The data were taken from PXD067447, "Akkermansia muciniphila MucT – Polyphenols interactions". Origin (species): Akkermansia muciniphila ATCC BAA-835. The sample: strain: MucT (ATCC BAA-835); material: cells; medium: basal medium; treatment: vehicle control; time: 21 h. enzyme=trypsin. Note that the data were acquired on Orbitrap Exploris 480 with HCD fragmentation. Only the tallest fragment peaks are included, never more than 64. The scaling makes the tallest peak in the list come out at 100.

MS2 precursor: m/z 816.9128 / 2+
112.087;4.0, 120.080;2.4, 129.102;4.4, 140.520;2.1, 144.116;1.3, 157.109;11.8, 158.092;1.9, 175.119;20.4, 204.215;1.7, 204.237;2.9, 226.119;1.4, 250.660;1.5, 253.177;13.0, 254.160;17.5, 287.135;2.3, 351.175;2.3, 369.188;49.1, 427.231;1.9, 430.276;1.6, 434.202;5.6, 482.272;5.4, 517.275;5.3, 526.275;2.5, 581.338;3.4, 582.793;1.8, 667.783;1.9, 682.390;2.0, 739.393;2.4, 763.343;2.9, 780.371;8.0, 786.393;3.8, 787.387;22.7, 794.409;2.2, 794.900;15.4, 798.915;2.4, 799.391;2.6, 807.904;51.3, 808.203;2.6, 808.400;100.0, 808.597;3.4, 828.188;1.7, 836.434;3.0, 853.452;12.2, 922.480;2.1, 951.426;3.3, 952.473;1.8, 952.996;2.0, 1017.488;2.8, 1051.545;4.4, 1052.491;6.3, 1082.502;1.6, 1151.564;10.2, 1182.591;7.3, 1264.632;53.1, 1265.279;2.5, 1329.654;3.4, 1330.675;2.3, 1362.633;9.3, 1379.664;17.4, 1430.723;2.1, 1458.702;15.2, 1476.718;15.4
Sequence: RPDLVTGNPTMFER - very high
PTMs: none; Calculated monoisotopic mass: 1631.8090 Da; Mass error: +1.3 ppm; Backbone bonds with an ion: 11 of 13; Measured neutral mass: 1631.811 Da; Order not fixed by the main ion series: G7-N8, P9-T10
Interpreted peaks: 808.400 [precursor-NH3++] | 1264.632 [y11] | 807.904 [precursor-H2O++] | 369.188 [b3] | 175.119 [y1] | 254.160 [b2] | 1379.664 [y12] | 1476.718 [y13] | 1458.702 [b13] | 853.452 [b8] | 157.109 [y1-H2O] | 1151.564 [y10] | 1362.633 [y12-NH3] | 780.371 [y6] | 1182.591 [b11] | 1052.491 [y9] | 434.202 [y3-NH3] | 482.272 [b4] | 517.275 [b10-H2O++] | 1051.545 [b10] | 112.087 [immonium R-NH3] | 581.338 [b5] | 1329.654 [b12] | 951.426 [y8] | 836.434 [b8-NH3] | 763.343 [y6-NH3] | 526.275 [b10++] | 120.080 [immonium F] | 287.135 [y2-NH3] | 351.175 [b3-H2O] | 682.390 [b6] | 158.092 [y1-NH3] | 427.231 [b8++] | 582.793 [b11-H2O++]